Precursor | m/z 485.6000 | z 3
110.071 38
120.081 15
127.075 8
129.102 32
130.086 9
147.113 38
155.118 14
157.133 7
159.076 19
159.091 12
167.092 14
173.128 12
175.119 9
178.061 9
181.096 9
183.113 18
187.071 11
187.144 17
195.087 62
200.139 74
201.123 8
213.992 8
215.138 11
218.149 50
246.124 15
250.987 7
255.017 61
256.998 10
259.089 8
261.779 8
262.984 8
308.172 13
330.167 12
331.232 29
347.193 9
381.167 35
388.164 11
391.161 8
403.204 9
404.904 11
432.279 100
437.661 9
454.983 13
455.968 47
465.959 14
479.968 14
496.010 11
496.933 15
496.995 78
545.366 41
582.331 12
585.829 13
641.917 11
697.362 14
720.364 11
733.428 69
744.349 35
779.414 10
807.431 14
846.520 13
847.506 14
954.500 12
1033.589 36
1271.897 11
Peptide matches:
1. N(+0.98)LGHWLGMITLAK - 80%
2. NLGHWLGMITLAK isolated at M+1 - 20%
From protein: CCR4-NOT transcription complex subunit 1 (CNOT1, A5YKK6)
Assignments under the best match: 432.279 [y4], 200.139 [y2-H2O], 733.428 [y7], 218.149 [y2], 545.366 [y5], 147.113 [y1], 110.071 [immonium H], 381.167 [int. GHW], 129.102 [y1-H2O], 331.232 [y3], 308.172 [int. LGH], 846.520 [y8], 159.091 [immonium W], 130.086 [y1-NH3], 201.123 [a2]

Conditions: The specimen is from Homo sapiens. Enzymatic digestion was performed using trypsin. Fragmentation: HCD.